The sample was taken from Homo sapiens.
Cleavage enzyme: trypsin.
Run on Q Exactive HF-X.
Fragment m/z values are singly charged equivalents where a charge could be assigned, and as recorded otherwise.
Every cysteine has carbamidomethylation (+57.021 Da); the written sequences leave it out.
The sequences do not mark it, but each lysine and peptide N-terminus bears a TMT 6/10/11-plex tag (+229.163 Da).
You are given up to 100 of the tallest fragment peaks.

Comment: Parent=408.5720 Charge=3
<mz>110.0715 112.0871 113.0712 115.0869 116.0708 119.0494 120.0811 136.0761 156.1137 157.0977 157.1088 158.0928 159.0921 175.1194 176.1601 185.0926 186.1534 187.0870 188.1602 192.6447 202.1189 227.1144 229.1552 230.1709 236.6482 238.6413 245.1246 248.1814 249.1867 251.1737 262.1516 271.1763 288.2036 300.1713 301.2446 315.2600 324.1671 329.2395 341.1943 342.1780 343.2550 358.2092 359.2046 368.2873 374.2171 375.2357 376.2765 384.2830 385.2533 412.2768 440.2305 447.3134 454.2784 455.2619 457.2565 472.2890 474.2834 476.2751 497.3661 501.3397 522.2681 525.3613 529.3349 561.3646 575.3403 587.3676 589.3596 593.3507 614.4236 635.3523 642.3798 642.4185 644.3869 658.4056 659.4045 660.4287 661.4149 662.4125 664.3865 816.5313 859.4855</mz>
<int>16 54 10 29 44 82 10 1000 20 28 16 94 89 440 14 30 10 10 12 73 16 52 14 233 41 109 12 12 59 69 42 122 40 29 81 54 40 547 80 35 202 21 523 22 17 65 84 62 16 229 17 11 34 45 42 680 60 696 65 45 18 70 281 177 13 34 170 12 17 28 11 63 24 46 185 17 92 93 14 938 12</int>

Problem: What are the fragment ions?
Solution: Imm-Y 136.0761 | b2 476.2751 | y4 472.2890 | b1 329.2395 | whole tag 230.1709 | b2-CH4SO 412.2768 | a3 561.3646 | b3 589.3596 | y2-NH3 271.1763 | a1 301.2446 | int(PSR) 341.1943 | b3-CH4SO 525.3613 | y3 375.2357 | Imm-R-NH3 112.0871 | y4-NH3 455.2619 | y4++ 236.6482 | y2 288.2036 | y4-H2O 454.2784 | int(PS) 185.0926 | int(PS-CO) 157.0977 | y5 635.3523 | y3-NH3 358.2092

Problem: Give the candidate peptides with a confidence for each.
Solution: VM(ox)LYPSRI, probability 0.99

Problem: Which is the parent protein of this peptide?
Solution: Large ribosomal subunit protein eL33 (RPL35A, P18077), residues 103 to 110.